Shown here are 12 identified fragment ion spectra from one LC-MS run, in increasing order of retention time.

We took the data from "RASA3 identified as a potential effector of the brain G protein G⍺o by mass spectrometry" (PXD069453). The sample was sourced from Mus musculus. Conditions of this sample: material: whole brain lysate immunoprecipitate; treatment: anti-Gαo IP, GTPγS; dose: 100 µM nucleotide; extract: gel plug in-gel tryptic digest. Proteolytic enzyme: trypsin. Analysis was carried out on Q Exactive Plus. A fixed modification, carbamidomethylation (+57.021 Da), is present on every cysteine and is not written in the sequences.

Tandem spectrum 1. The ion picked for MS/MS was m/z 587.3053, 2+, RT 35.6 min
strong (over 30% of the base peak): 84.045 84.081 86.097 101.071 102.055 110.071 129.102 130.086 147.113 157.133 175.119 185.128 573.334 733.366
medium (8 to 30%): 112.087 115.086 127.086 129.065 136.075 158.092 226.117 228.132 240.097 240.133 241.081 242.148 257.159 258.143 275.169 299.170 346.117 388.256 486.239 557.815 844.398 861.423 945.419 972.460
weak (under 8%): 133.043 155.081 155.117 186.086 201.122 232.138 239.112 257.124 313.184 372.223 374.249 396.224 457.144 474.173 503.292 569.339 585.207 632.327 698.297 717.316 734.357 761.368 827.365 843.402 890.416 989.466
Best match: ALQQCGQLQK [very strong, 99%]
Bond coverage: 7 of 9
Neutral mass: 1172.596 Da
Assigned peaks: 84.045 -> Imm-Q-NH3, 84.081 -> Imm-K-NH3, 86.097 -> Imm-L/I, 101.071 -> Imm-Q, 129.102 -> y1-H2O, 130.086 -> y1-NH3, 133.043 -> Imm-C(cam), 147.113 -> y1, 157.133 -> a2, 158.092 -> int(GQ-CO), 185.128 -> b2, 186.086 -> int(GQ), 242.148 -> int(LQ), 257.124 -> int(QQ), 257.159 -> y2-H2O, 258.143 -> y2-NH3, 275.169 -> y2, 299.170 -> int(GQL), 313.184 -> b3, 346.117 -> int(QCG), 388.256 -> y3, 474.173 -> int(QQCG), 573.334 -> y5, 733.366 -> y6, 844.398 -> y7-NH3, 861.423 -> y7, 972.460 -> y8-NH3

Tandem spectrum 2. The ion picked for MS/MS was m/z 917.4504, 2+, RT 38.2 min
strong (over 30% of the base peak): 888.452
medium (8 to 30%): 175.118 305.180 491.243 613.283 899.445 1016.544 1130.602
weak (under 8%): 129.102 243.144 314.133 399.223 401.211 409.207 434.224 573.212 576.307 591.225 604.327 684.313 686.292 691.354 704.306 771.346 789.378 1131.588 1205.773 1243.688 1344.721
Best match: ASSEDTLNKPGSASSGVAR [strong, 90%]
Bond coverage: 7 of 18
Neutral mass: 1832.886 Da
Assigned peaks: 175.118 -> y1, 243.144 -> int(NK), 573.212 -> b6-H2O, 576.307 -> y6, 591.225 -> b6, 686.292 -> b7-H2O, 704.306 -> b7, 888.452 -> y10, 1016.544 -> y11, 1130.602 -> y12, 1243.688 -> y13, 1344.721 -> y14

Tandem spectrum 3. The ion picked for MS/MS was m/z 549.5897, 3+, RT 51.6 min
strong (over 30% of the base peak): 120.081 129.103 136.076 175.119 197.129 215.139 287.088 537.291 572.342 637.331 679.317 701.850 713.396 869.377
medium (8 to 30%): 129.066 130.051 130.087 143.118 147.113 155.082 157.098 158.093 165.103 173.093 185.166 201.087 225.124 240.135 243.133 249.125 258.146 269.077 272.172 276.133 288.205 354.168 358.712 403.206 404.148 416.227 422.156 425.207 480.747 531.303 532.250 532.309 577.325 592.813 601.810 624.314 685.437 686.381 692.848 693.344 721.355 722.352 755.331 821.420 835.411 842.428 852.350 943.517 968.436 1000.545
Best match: NPARDEEGVFENNR [strong, 90%]
Bond coverage: 6 of 13
Neutral mass: 1645.747 Da
Assigned peaks: 120.081 -> Imm-F, 158.093 -> y1-NH3, 175.119 -> y1, 403.206 -> y3, 532.250 -> y4, 679.317 -> y5, 835.411 -> y7, 852.350 -> b8-NH3, 869.377 -> b8, 968.436 -> b9

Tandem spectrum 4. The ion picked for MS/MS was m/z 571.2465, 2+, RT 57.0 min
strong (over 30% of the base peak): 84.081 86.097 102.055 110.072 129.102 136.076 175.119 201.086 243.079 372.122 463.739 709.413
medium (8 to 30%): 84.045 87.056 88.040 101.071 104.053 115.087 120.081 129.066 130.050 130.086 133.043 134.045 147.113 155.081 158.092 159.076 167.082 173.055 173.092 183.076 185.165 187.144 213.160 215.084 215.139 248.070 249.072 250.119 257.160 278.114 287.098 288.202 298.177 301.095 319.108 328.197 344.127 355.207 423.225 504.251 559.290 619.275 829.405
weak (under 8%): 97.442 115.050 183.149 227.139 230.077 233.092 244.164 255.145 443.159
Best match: KLADMYGGGDD [strong, 90%]
Bond coverage: 3 of 10
Neutral mass: 1140.478 Da
Assigned peaks: 84.081 -> Imm-K-NH3, 86.097 -> Imm-L/I, 88.040 -> Imm-D, 104.053 -> Imm-M, 134.045 -> y1, 136.076 -> Imm-Y, 249.072 -> y2, 559.290 -> b5

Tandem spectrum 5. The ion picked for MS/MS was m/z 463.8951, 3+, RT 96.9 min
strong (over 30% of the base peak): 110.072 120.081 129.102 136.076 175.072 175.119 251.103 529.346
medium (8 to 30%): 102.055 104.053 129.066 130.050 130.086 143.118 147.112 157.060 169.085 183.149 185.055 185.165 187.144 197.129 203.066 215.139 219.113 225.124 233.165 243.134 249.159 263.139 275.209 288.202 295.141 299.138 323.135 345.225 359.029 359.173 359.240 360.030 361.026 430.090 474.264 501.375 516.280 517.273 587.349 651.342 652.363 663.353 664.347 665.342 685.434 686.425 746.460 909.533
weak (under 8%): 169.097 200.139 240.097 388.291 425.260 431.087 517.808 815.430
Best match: DSDYYNMLLKK [very strong, 99%]
Bond coverage: 7 of 10
Neutral mass: 1388.663 Da
Assigned peaks: 104.053 -> Imm-M, 129.102 -> y1-H2O, 130.086 -> y1-NH3, 136.076 -> Imm-Y, 147.112 -> y1, 175.072 -> a2, 185.055 -> b2-H2O, 203.066 -> b2, 275.209 -> y2, 359.173 -> int(NML), 388.291 -> y3, 501.375 -> y4, 746.460 -> y6, 909.533 -> y7

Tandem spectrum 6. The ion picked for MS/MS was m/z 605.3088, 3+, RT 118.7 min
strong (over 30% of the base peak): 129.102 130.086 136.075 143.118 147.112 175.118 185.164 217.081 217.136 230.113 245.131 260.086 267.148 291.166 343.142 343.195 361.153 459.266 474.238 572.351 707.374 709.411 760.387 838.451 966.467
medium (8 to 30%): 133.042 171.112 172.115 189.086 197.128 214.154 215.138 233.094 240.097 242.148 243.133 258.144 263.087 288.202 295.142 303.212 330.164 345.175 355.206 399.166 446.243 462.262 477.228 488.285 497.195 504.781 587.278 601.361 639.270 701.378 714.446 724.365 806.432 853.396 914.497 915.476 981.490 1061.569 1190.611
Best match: FFSELEFGRPTNLEK [strong, 90%]
Bond coverage: 6 of 14
Neutral mass: 1812.905 Da
Assigned peaks: 129.102 -> y1-H2O, 130.086 -> y1-NH3, 147.112 -> y1, 258.144 -> y2-H2O, 267.148 -> a2, 295.142 -> b2, 701.378 -> y6, 760.387 -> y13²⁺, 914.497 -> y8, 1061.569 -> y9, 1190.611 -> y10

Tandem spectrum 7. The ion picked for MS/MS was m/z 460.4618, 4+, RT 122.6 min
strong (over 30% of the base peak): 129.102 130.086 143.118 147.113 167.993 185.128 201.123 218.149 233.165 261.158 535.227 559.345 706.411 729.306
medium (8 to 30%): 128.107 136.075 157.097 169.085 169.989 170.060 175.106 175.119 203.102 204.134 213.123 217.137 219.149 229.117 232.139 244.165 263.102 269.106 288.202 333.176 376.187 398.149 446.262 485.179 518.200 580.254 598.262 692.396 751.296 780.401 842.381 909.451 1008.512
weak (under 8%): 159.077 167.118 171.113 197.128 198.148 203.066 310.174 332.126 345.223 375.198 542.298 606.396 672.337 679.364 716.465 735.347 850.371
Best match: MHESLMLFDSICNNK [very strong, 99%]
Bond coverage: 12 of 14
Neutral mass: 1837.818 Da
Assigned peaks: 129.102 -> y1-H2O, 130.086 -> y1-NH3, 147.113 -> y1, 261.158 -> y2, 269.106 -> b2, 375.198 -> y3, 376.187 -> int(LFD), 398.149 -> b3, 485.179 -> b4, 518.200 -> y4-NH3, 535.227 -> y4, 580.254 -> b5-H2O, 598.262 -> b5, 729.306 -> b6, 735.347 -> y6, 842.381 -> b7, 850.371 -> y7
Likely interfering peptide: TTGIVETHFTFK (3+, m/z 460.91): 203.102 -> b2, 542.298 -> y4, 780.401 -> y6, 909.451 -> y7, 1008.512 -> y8

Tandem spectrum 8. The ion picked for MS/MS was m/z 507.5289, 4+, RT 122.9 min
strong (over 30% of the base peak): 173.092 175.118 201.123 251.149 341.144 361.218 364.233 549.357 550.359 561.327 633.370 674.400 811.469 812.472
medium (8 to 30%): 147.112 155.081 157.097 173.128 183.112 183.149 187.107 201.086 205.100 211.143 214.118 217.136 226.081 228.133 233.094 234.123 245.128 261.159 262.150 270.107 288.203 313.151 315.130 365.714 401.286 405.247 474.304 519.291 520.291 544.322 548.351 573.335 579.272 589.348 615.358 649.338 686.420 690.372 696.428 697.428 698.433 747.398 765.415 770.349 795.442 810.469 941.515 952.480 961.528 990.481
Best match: LHLPTAPPPLNEGESLVSR [very strong, 99%]
Bond coverage: 11 of 18
Neutral mass: 2026.086 Da
Assigned peaks: 175.118 -> y1, 251.149 -> b2, 262.150 -> y2, 361.218 -> y3, 364.233 -> b3, 365.714 -> b7²⁺, 405.247 -> int(PPPL), 474.304 -> y4, 519.291 -> int(PPPLN), 544.322 -> b5-H2O, 615.358 -> b6-H2O, 633.370 -> b6, 649.338 -> y12²⁺, 690.372 -> y6, 747.398 -> y7, 990.481 -> y9

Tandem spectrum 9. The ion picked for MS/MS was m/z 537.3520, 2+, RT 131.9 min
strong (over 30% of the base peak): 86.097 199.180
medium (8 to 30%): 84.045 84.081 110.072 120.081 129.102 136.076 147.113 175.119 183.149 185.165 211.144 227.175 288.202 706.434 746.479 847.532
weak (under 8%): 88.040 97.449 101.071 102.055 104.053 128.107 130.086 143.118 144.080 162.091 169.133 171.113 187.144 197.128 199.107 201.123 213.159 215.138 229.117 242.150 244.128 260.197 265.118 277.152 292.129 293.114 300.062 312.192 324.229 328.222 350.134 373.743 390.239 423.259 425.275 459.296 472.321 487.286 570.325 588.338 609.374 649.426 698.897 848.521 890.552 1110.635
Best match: LITPIIYIK [very strong, 99%]
Bond coverage: 6 of 8
Neutral mass: 1072.689 Da
Assigned peaks: 84.081 -> Imm-K-NH3, 86.097 -> Imm-L/I, 129.102 -> y1-H2O, 130.086 -> y1-NH3, 136.076 -> Imm-Y, 147.113 -> y1, 171.113 -> int(TP-CO), 183.149 -> int(PI-CO), 187.144 -> int(IT-CO), 197.128 -> int(IT-H2O), 199.107 -> int(TP), 199.180 -> a2, 211.144 -> int(PI), 215.138 -> int(IT), 227.175 -> b2, 260.197 -> y2, 277.152 -> int(IY), 312.192 -> int(ITP), 324.229 -> int(PII), 328.222 -> b3, 373.743 -> y6²⁺, 390.239 -> int(IIY), 423.259 -> y3, 425.275 -> b4, 487.286 -> int(PIIY), 649.426 -> y5, 746.479 -> y6, 847.532 -> y7

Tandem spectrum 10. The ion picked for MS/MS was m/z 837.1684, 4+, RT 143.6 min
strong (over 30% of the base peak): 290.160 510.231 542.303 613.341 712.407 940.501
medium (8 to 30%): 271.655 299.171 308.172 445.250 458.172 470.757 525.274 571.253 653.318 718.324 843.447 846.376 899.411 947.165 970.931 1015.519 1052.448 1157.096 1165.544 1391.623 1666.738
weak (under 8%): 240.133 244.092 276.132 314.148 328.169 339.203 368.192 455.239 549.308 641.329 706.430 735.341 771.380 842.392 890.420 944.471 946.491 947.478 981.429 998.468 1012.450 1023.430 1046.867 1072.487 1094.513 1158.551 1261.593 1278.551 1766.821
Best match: VQALNDVGFAPEPAAVMGHSGEDLPMVAPGNVR [strong, 90%]
Bond coverage: 11 of 32
Neutral mass: 3344.644 Da
Assigned peaks: 240.133 -> int(PAA), 271.655 -> y5²⁺, 276.132 -> int(GFA), 299.171 -> b3, 328.169 -> int(PMV), 339.203 -> int(PAAV), 368.192 -> int(PGNV), 445.250 -> y4, 470.757 -> y9²⁺, 525.274 -> y5-NH3, 542.303 -> y5, 613.341 -> y6, 641.329 -> b6, 712.407 -> y7, 843.447 -> y8, 940.501 -> y9, 944.471 -> b9, 1015.519 -> b10, 1766.821 -> y17

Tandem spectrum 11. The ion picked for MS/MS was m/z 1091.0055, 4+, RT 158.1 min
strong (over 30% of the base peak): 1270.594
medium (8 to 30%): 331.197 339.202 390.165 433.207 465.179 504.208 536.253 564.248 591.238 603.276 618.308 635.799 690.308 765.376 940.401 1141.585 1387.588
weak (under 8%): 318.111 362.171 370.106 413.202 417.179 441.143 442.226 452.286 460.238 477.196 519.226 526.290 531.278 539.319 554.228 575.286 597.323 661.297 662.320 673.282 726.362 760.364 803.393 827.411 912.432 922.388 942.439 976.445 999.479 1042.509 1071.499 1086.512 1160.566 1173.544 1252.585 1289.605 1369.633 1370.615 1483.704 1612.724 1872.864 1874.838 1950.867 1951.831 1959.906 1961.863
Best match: FAMDVPVSELAETDENSDPQIISPYENVPSSSFFSAEPSK [very strong, 99%]
Bond coverage: 21 of 39
Neutral mass: 4359.993 Da
Assigned peaks: 318.111 -> int(AMD), 331.197 -> y3, 339.202 -> int(PQI), 390.165 -> int(PYE), 413.202 -> int(PVSE), 417.179 -> int(AMDV), 442.226 -> y4-H2O, 452.286 -> int(PQII), 460.238 -> y4, 465.179 -> b4, 477.196 -> int(SPYE), 504.208 -> int(PYEN), 531.278 -> y5, 536.253 -> a5, 539.319 -> int(PQIIS), 564.248 -> b5, 597.323 -> int(PVSELA), 603.276 -> int(PYENV), 618.308 -> y6, 635.799 -> y12²⁺, 661.297 -> b6, 760.364 -> b7, 765.376 -> y7, 912.432 -> y8, 976.445 -> b9, 999.479 -> y9, 1086.512 -> y10, 1160.566 -> b11, 1173.544 -> y11, 1252.585 -> y12-H2O, 1270.594 -> y12, 1289.605 -> b12, 1483.704 -> y14, 1612.724 -> y15, 1872.864 -> y17, 1959.906 -> y18

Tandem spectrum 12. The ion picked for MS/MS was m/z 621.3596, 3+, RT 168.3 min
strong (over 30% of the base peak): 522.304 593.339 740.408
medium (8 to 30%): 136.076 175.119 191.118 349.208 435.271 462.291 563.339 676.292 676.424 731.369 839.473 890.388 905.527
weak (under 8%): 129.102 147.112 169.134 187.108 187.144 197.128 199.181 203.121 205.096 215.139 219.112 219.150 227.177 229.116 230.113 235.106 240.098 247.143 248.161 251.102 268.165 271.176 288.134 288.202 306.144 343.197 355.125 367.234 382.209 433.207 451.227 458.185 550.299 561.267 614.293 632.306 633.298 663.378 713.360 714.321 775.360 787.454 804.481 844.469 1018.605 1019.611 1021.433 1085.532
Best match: YSNPVAVIITQLTITTK [very strong, 99%]
Bond coverage: 13 of 16
Neutral mass: 1861.057 Da
Assigned peaks: 129.102 -> y1-H2O, 136.076 -> Imm-Y, 147.112 -> y1, 248.161 -> y2, 251.102 -> b2, 268.165 -> int(PVA), 343.197 -> int(ITQ), 349.208 -> y3, 367.234 -> int(PVAV), 382.209 -> int(NPVA), 462.291 -> y4, 561.267 -> b5, 563.339 -> y5, 614.293 -> b6-H2O, 632.306 -> b6, 676.424 -> y6, 713.360 -> b7-H2O, 731.369 -> b7, 787.454 -> y7-NH3, 804.481 -> y7, 905.527 -> y8, 1018.605 -> y9, 1019.611 -> y9 M+1